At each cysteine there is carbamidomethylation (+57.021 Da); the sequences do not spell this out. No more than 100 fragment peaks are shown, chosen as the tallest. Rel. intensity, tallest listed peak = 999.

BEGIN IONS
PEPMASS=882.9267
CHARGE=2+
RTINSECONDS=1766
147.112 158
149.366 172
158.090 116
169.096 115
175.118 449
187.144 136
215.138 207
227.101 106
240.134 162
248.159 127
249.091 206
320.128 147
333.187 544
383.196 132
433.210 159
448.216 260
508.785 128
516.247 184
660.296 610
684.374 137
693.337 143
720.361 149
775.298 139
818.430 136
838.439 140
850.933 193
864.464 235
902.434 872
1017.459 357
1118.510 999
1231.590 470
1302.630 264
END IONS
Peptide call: TLTM(ox)AITDGGKPDN(deam)TGR - very high
Modified residues: oxidation on M4 and deamidation on N14 | Formula: C71H121N21O29S | Explained intensity: 74% | Backbone bonds with an ion: 10 of 16 | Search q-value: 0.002 | Neutral mass: 1763.839 Da
Identified fragments: 175.118 y1 | 333.187 y3 | 448.216 y4 | 660.296 y6 | 902.434 y9 | 1017.459 y10 | 1118.510 y11 | 1231.590 y12 | 1302.630 y13 | 215.138 b2 | 158.090 y1-NH3 | 516.247 b5-H2O | 187.144 a2 | 850.933 precursor-CH4SO 2+ | 249.091 int. TM(ox) | 320.128 int. TM(ox)A | 433.210 int. LTM(ox)A

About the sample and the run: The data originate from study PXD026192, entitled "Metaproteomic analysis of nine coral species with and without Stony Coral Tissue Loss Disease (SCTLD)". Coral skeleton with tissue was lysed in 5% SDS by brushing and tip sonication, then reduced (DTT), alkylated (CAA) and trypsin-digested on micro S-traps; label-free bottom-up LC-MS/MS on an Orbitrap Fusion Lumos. enzyme=trypsin. Source instrument: Orbitrap Fusion Lumos.